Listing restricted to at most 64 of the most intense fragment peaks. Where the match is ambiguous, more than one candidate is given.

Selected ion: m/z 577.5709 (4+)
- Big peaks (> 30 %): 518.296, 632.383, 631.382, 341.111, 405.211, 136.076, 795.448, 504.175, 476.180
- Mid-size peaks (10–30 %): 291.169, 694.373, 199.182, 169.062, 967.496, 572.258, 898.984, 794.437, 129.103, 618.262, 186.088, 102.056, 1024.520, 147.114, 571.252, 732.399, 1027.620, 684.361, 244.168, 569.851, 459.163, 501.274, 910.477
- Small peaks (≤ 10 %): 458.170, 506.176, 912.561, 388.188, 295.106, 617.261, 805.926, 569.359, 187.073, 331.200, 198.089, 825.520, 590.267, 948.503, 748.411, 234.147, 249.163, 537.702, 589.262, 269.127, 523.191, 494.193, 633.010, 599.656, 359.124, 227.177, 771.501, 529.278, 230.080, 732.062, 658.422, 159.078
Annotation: {"y1": 147.114, "y13(2+)": 684.361, "y14(2+)": 748.411, "y15(2+)": 805.926, "y17(2+)": 898.984, "y17(3+)": 599.656, "y18(2+)": 948.503, "y20(3+)": 694.373, "y21(3+)": 732.062, "b2": 227.177, "y1-H2O": 129.103, "b8-H2O": 794.437, "a2": 199.182}
Leading candidate: LLGQVSVDKPSSDRPPKAPGMK
Chance of being right: 0.90
PTMs: none
Molecular formula: C100H171N29O31S
Error: +5.6 ppm
Explained intensity: 14%
Cleavages seen: 8 of 21
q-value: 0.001
From protein: Threonylcarbamoyl-AMP synthase (DEACI_0371, A0A8S0WL05)
Location: 209-230
Order taken from the database: G3-Q4, S6-V7, P10-M21
Another precursor seems to contribute: EGGDYIINGSK (2+), giving b2 187.073, y2 234.147, y3 291.169, b4 359.124, y4 405.211, y5 518.296, y6 631.382

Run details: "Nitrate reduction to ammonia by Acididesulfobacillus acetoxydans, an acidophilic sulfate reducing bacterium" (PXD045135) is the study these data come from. The sample was prepared from Acididesulfobacillus acetoxydans. The protease used was trypsin. For these measurements the instrument was Orbitrap Exploris 480 and fragmentation was done by HCD.